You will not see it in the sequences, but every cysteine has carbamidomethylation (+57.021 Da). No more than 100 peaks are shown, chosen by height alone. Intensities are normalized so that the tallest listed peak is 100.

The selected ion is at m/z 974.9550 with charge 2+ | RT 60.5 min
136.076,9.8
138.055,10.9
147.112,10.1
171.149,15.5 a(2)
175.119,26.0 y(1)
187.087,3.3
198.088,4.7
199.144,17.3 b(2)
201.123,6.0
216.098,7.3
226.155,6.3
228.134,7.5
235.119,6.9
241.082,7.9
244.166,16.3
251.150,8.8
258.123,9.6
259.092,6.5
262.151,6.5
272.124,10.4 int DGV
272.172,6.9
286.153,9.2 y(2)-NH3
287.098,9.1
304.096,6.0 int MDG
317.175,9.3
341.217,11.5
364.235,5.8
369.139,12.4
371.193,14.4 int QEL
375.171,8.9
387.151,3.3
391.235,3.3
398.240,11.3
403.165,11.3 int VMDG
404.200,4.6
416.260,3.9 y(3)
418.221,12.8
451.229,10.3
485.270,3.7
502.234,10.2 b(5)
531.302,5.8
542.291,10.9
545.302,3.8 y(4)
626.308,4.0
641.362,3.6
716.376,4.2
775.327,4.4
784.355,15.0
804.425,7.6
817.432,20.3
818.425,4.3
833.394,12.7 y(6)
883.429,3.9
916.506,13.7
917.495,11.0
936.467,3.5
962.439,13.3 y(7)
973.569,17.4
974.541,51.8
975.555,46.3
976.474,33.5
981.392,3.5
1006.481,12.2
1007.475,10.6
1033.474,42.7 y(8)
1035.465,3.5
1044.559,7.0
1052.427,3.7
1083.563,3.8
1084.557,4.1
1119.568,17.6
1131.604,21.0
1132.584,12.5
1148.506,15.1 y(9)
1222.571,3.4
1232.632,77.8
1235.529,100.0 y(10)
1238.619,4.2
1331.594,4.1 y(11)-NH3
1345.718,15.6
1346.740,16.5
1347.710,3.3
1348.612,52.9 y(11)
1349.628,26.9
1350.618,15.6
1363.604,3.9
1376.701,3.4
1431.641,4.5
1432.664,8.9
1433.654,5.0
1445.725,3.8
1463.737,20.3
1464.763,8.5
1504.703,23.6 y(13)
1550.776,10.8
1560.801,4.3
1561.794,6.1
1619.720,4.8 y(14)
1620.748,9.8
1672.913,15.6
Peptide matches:
#1 VVMDGVISDAECQELQR (confidence 99%)
Modifications: only the fixed ones
Calculated monoisotopic mass: 1947.9030 Da
Precursor mass error: -3.9 ppm
Matched intensity: 31%
Bonds covered: 13 of 16
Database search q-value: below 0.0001
Order not fixed by the main ion series: C12-Q13, L15-Q16

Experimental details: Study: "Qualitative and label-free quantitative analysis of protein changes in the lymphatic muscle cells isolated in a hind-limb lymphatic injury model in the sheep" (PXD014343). Sample source (organism): Ovis aries. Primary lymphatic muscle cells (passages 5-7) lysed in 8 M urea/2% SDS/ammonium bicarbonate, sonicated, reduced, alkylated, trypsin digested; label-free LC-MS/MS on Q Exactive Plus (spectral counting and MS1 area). Recorded for this sample: material: primary lymphatic muscle cells (cultured); medium: DMEM high glucose with 10% fetal bovine serum; pooling: cells pooled from three sheep by leg of origin. The peptides come from proteins digested with trypsin.